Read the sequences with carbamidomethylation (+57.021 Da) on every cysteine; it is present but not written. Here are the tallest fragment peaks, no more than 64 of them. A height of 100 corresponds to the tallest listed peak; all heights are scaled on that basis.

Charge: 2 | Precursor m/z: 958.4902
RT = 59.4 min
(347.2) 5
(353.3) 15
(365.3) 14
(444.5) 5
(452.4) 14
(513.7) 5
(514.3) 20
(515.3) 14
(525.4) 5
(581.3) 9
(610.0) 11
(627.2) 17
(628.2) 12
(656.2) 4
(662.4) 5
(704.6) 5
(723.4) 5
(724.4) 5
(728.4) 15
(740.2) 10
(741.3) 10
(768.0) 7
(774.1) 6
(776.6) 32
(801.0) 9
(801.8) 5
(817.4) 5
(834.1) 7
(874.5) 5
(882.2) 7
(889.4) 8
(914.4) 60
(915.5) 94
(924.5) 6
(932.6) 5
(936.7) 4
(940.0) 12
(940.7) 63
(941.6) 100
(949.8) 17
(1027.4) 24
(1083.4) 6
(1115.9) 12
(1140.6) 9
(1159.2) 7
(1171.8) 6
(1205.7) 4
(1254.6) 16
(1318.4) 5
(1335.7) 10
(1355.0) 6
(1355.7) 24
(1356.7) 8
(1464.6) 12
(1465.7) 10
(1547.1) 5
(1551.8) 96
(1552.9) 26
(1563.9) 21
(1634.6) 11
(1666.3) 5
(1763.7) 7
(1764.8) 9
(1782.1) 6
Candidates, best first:
  K(+6)DDPVTNLNNAFEVAEK(+6) (prob. 99%)
Elemental formula: C70[13C]12H130N22O30
Calculated monoisotopic mass: 1914.9726 Da
Precursor error: -3.5 ppm
Backbone bonds with an ion: 12 of 16
From protein: Alpha-actinin-4 (Actn4, P57780)
Protein positions: 218-234
Protein's organism: Mus musculus
Measured neutral mass: 1914.966 Da
What each peak is:
mz,ion
347.2,b3-H2O
353.3,y3
365.3,b3
452.4,y4
514.3,y9²⁺
581.3,y5
662.4,b6
728.4,y6
776.6,y14²⁺ or b7
834.1,y15²⁺
889.4,b8
949.8,precursor-H2O²⁺
1027.4,y9
1140.6,y10
1254.6,y11
1335.7,b12
1355.7,y12
1356.7,y12 M+1
1464.6,b13
1465.7,b13 M+1
1551.8,y14
1552.9,y14 M+1
1563.9,b14
1634.6,b15
1764.8,y16-NH3
1782.1,y16

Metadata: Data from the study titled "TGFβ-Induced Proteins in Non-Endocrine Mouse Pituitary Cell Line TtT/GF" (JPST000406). Organism of origin: Mus musculus. The peptides come from proteins digested with trypsin. The instrument in this experiment was LTQ Orbitrap. MS2 resolution: low (0.5 m/z tolerance).